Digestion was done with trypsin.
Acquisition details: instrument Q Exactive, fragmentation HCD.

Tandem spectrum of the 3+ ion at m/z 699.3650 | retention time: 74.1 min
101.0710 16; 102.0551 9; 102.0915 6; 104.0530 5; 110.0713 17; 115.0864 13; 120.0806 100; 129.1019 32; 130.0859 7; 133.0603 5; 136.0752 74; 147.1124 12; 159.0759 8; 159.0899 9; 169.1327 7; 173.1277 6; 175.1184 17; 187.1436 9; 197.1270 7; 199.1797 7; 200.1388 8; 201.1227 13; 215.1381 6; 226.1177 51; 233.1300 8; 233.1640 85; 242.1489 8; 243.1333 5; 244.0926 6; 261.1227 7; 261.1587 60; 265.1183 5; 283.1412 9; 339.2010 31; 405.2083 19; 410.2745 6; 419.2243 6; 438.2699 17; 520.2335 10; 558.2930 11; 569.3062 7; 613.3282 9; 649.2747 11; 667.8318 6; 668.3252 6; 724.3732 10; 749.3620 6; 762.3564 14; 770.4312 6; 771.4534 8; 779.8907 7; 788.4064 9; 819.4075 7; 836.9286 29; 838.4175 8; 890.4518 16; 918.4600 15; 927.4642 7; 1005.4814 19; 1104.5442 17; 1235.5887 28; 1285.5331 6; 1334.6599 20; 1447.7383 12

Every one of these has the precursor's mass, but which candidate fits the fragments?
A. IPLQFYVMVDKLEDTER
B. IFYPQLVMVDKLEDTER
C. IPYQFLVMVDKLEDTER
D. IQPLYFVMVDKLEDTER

B
The b and y ions that match come to 12 for A, 17 for B, 13 for C and 13 for D.

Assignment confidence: 99%
Fragment annotation:
imm(Q)	101.0710
imm(E)	102.0551
imm(M)	104.0530
imm(F)	120.0806
imm(Y)	136.0752
y1	175.1184
int(LE-CO)	215.1381
int(PQ)	226.1177
a2	233.1640
int(QL)	242.1489
int(LE)	243.1333
int(YP)	261.1227
b2	261.1587
int(PQL)	339.2010
y3	405.2083
int(PQLV)	438.2699
y4	520.2335
int(PQLVM)	569.3062
y5	649.2747
y11^2	667.8318
y12^2	724.3732
y6	762.3564
y13-NH3^2	779.8907
y13^2	788.4064
y14^2	836.9286
y7	890.4518
y15^2	918.4600
y8	1005.4814
y9	1104.5442
y10	1235.5887
y11	1334.6599
y12	1447.7383